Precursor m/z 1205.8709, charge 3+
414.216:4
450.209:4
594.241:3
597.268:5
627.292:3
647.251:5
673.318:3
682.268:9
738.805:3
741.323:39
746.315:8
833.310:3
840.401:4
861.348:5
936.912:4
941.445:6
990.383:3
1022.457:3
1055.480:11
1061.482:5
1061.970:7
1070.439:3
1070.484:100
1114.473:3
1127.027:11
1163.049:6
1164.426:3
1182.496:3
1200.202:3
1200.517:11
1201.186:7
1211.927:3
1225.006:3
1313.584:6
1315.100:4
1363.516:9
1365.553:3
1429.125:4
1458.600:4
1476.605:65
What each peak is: 450.209 [y3] | 597.268 [y4] | 741.323 [y6] | 840.401 [y7] | 941.445 [y8] | 1055.480 [y9] | 936.912 [y16^2+] | 1070.484 [y19^2+] | 1127.027 [y20^2+] | 1313.584 [y23^2+] | 647.251 [b6] | 746.315 [b7] | 861.348 [b8] | 990.383 [b9] | 1164.426 [b10] | 1363.516 [b12] | 1476.605 [b13] | 1061.482 [y19-H2O^2+] | 1061.970 [y19-NH3^2+] | 1458.600 [b13-H2O] | 1200.202 [parent-NH3^3+] | 627.292 [int. PGLC(+71.04)QG]
Possible identities: {"TGAC(+71.04)QDVDEC(+71.04)QAIPGLC(+71.04)QGGNC(+71.04)INTVGSFEC(+71.04)K": 0.90}
Formula: C146H235N43O54S5 | Theoretical neutral mass: 3614.5568 Da | Precursor error: +9.4 ppm | Bonds covered: 14 of 31 | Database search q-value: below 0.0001 | Protein: Fibrillin-1 (FBN1, P35555) | Position in protein: 241-272 | Taxon: Homo sapiens | Residues whose order the peaks leave open: T1-D6, Q11-A12, P14-L16, C17-I23, G27-S28, E30-K32

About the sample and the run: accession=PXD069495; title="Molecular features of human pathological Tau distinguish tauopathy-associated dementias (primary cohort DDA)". Material from Homo sapiens was analysed. Protein digestion was performed with trypsin. Mass spectrometer: timsTOF Pro.